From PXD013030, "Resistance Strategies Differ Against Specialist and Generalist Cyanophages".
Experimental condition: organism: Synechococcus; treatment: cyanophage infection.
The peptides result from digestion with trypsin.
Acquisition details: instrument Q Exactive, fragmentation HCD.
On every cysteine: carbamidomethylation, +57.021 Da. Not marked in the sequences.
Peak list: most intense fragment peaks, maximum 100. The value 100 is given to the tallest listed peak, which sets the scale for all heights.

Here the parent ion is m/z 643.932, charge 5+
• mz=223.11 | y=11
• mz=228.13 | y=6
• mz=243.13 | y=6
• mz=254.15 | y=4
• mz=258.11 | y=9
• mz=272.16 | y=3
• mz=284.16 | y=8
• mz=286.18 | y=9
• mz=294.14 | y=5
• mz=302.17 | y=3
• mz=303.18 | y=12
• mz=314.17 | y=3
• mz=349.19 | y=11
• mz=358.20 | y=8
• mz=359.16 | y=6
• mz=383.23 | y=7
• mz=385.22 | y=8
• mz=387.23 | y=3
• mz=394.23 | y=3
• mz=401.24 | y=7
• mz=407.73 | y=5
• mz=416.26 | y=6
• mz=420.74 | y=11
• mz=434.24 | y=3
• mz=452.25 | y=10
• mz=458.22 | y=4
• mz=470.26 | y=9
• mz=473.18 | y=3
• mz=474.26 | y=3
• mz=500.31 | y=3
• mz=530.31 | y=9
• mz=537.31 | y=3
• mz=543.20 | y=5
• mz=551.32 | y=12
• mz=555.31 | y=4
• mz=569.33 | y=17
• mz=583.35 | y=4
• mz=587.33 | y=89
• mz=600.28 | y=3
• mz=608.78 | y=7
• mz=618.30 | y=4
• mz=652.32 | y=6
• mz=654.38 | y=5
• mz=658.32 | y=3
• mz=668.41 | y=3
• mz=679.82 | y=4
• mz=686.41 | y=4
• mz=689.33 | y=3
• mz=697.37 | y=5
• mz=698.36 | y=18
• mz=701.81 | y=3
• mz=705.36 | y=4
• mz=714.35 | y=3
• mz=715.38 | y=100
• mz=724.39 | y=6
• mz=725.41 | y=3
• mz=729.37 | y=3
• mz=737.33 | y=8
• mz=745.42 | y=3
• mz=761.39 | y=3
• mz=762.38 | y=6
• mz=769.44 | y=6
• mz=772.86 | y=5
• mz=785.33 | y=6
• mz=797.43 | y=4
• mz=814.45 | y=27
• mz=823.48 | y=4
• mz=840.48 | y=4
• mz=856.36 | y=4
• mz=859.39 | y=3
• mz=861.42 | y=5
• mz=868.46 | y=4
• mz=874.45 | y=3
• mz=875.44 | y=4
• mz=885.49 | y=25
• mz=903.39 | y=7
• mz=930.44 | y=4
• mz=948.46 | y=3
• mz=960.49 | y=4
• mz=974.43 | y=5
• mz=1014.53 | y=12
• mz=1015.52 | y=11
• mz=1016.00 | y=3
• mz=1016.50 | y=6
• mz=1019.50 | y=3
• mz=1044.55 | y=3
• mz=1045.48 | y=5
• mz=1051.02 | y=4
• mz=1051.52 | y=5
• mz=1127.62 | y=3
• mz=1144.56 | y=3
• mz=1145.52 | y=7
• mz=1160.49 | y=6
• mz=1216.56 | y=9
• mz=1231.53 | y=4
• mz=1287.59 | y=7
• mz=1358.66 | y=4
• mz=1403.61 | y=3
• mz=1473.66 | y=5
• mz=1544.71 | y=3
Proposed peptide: SVVTTVVTAADAAGRFPSQN(deam)DLEAVQGNIQR (confidence 60%) or SVVTTVVTAADAAGRFPSQ(deam)NDLEAVQGNIQR (confidence 25%) or something else (confidence 15%)
The fragments leave the site open.
Marked peaks for the first candidate:
ion	m/z
y2 +QR	303.18
y3 +I	416.26
y4 +N	530.31
y5 +G	587.33
y6 +Q	715.38
y6++	358.20
y7 +V	814.45
y7++	407.73
y8 +A	885.49
y9 +E	1014.53
y10 +L	1127.62
y18++	1015.52
y19++ +A	1051.02
b3 +SVV	286.18
b4 +T	387.23
b7 +TVV	686.41
b11	1044.55
y6-NH3	698.36
y7-NH3	797.43
y8-NH3	868.46
y10-H2O++	555.31
b5-H2O	470.26
b6-H2O	569.33
b8-H2O	769.44
b9-H2O	840.48
int VQ	228.13
int LE	243.13
int VTA-H2O	254.15
int AAD	258.11
int VTA	272.16
int VTT-H2O	284.16
int VTT	302.17
int LEA	314.17
int TAAD	359.16
int VVTT	401.24
int PSQN(deam)D	543.20
y19++ 13C	1051.52